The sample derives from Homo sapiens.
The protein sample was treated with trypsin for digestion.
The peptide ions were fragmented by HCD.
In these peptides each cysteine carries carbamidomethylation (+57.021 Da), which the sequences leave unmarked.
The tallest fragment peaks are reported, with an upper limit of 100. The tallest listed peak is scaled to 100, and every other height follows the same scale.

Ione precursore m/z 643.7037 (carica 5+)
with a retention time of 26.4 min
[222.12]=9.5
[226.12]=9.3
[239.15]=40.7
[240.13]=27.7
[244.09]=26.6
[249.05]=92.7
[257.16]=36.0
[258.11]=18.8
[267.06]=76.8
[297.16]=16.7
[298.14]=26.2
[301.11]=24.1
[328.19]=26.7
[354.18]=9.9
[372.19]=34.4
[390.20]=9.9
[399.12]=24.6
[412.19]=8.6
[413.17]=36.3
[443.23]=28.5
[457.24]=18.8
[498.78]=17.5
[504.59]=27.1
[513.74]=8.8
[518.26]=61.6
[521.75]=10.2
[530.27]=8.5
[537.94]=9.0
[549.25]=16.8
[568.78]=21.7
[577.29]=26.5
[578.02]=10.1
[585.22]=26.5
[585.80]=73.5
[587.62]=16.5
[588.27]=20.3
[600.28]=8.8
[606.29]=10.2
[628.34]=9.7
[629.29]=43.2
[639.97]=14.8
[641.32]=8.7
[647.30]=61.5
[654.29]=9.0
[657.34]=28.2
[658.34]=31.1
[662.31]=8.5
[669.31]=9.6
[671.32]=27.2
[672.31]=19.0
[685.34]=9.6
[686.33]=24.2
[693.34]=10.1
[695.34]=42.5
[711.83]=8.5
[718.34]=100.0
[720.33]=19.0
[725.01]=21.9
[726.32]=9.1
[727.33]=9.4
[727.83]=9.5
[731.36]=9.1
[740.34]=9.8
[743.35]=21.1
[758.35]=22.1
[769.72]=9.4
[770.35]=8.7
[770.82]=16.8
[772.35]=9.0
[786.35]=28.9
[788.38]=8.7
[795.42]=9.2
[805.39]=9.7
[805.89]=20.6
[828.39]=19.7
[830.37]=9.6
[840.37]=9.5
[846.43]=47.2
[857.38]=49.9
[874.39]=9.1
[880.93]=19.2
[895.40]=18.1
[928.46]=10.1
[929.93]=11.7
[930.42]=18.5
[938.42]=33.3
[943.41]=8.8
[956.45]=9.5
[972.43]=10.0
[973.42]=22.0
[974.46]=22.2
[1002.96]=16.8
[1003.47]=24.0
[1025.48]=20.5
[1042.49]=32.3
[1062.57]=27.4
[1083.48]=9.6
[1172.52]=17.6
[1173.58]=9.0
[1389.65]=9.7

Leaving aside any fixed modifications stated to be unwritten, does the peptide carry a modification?
Yes, the peptide bears deamidation on N15.

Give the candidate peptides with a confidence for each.
GKADAGKEGNNPAEN[+0.9840]GDAKTDQAQKAEGAGDAK
Match probability: 99%

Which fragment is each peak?
b3-H2O = 239.15, b3-NH3 = 240.13, int(DAG) = 244.09, b3 = 257.16, int(ADA) = 258.11, int(PAE) = 298.14, int(EGN) = 301.11, b4-H2O = 354.18, b4 = 372.19, y4 = 390.20, int(PAEN[+0.9840]) = 413.17, b5 = 443.23, int(QKAE) = 457.24, y6 = 518.26, b11^2 = 521.75, y16^3 = 530.27, int(PAEN[+0.9840]GD) = 585.22, y18^3 = 587.62, b7 = 628.34, y7-H2O = 629.29, y7 = 647.30, y14-H2O^2 = 686.33, y14^2 = 695.34, y8 = 718.34, y22^3 = 725.01, b15^2 = 727.83, b18-H2O^2 = 840.37, y9 = 846.43, y18^2 = 880.93, b10 = 928.46, y19-NH3^2 = 929.93, y19^2 = 938.42, y20^2 = 1002.96, y20^2 isotope = 1003.47, b11-NH3 = 1025.48, b11 = 1042.49, y12 = 1173.58, y14 = 1389.65

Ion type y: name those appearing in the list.
y4, y6, y7, y8, y9, y12, y14, y16, y18, y19, y20 and y22.

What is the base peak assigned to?
What appears at m/z 718.34 is y8, namely the last 8 residues (AEGAGDAK), charge 1+.